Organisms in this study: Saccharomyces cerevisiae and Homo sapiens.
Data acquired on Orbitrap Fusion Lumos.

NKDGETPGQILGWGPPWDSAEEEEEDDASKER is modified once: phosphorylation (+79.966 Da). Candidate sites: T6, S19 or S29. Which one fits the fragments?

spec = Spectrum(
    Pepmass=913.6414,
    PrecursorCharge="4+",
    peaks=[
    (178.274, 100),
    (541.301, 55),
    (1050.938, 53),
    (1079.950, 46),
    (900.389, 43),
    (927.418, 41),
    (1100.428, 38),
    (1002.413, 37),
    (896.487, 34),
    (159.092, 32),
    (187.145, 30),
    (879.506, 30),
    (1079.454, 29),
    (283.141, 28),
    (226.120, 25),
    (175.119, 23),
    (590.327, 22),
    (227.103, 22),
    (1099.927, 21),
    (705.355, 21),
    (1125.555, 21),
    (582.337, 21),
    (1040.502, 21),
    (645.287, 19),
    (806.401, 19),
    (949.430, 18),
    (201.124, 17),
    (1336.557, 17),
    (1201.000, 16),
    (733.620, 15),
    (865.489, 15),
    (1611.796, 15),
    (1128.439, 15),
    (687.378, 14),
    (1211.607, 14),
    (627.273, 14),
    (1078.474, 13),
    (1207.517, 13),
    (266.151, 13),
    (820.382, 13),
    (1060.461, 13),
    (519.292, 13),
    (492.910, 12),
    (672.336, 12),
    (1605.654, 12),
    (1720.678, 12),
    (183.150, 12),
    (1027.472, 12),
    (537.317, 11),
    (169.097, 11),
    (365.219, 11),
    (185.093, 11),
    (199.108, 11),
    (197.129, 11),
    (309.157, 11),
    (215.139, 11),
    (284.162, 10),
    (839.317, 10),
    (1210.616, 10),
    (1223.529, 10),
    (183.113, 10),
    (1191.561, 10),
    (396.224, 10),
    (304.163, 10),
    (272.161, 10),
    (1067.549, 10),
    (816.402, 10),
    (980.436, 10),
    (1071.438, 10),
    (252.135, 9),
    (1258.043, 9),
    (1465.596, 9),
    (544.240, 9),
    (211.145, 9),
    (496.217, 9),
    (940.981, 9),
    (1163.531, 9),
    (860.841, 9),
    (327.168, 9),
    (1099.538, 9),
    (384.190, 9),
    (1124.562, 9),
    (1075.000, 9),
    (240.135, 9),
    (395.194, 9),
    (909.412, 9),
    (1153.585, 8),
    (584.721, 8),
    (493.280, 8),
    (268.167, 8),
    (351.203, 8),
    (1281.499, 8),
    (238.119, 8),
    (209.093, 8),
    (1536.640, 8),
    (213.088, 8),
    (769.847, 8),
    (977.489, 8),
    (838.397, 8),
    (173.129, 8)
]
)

S19, not S29, is consistent with y5 at 590.327, y6 at 705.355 and y8 at 949.430. Modification at S19 explains b9 at 927.418, b10 at 1040.502 and y18++ at 1099.927; modification at T6 does not. The residue carrying it is S19: NKDGETPGQILGWGPPWDS(ph)AEEEEEDDASKER.

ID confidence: near certain, 99%
Ions assigned:
* 159.092 = imm(W)
* 175.119 = y1
* 226.120 = b2-NH3
* 252.135 = int GPP
* 283.141 = int PGQ
* 304.163 = y2
* 384.190 = int TPGQ
* 396.224 = int PGQI
* 496.217 = int PPWD
* 519.292 = y4
* 544.240 = b5
* 590.327 = y5
* 627.273 = b6-H2O
* 645.287 = b6
* 705.355 = y6
* 733.620 = y18+++
* 820.382 = y7
* 860.841 = y15-H3PO4++
* 927.418 = b9
* 949.430 = y8
* 1002.413 = y17-H3PO4++
* 1040.502 = b10
* 1050.938 = y18-H3PO4++
* 1060.461 = y9-H2O
* 1078.474 = y9
* 1079.454 = y19-H3PO4++
* 1079.950 = y19-H3PO4++ M+1
* 1099.927 = y18++
* 1100.428 = y18++ M+1
* 1128.439 = y19++
* 1153.585 = b11
* 1201.000 = y21-H3PO4++
* 1207.517 = y10
* 1210.616 = b12
* 1211.607 = b12 M+1
* 1336.557 = y11
* 1465.596 = y12
* 1536.640 = y13
* 1605.654 = y14-H3PO4
* 1720.678 = y15-H3PO4